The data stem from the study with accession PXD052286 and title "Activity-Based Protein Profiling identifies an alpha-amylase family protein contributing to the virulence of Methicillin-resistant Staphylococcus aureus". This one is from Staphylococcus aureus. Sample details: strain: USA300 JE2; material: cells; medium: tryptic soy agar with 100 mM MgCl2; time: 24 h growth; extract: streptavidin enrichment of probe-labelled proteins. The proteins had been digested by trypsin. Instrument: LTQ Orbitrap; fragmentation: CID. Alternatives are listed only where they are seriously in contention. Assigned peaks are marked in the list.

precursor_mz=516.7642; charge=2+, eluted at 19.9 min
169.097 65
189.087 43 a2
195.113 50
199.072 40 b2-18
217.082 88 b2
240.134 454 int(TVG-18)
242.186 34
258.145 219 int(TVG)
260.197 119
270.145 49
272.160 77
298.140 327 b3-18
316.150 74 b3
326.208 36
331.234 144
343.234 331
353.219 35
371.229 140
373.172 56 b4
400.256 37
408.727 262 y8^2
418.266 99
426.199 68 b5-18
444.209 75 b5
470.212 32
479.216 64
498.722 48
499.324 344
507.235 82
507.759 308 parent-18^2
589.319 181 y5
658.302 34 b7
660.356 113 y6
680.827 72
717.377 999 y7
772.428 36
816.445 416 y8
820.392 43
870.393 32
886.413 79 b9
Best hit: DTVGADVEVK
Estimated confidence: confident, 99%
Elemental formula: C43H73N11O18 | Calculated mass: 1031.5135 Da | Error: +0.3 ppm | Explained intensity: 66% | Cleavages seen: 6 of 9 | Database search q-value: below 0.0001 | Order not shown by the fragments: D1-T2, D6-V7, E8-V9